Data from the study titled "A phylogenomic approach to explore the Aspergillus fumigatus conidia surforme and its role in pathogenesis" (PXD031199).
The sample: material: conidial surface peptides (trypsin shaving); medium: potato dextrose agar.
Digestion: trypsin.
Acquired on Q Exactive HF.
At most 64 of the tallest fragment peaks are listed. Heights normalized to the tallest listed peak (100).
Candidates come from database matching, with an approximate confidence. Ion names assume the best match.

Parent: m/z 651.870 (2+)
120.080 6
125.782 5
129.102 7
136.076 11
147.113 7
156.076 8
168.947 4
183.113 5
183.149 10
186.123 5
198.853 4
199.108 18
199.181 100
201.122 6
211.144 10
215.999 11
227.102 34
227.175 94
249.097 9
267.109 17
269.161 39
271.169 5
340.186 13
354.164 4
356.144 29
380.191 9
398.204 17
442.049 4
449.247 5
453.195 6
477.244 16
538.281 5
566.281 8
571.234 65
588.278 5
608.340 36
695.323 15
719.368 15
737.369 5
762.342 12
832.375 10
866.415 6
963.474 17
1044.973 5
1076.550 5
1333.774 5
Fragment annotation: [(269.161, "y2 +HI"), (398.204, "y3 +E"), (608.340, "y5 +PI"), (737.369, "y6 +E"), (866.415, "y7 +E"), (963.474, "y8 +P"), (1076.550, "y9 +L"), (227.175, "b2 +IL"), (380.191, "y3-H2O"), (719.368, "y6-H2O"), (199.181, "a2"), (183.149, "internal LP-CO"), (199.108, "internal PE-CO"), (211.144, "internal LP"), (227.102, "internal PE"), (249.097, "internal EH-H2O"), (267.109, "internal EH"), (340.186, "internal LPE"), (356.144, "internal PEE"), (453.195, "internal PEEP"), (477.244, "internal PIEH"), (566.281, "internal PEEPI"), (695.323, "internal PEEPIE")]
Best match: ILLPEEPIEHI (0.99)
Modifications: none | Formula: C61H99N13O18 | Intensity explained: 72% | Bonds covered: 7 of 10 | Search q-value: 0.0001 | Specificity: one end was not made by the enzyme | Residues the ladder does not order: P7-I8, H10-I11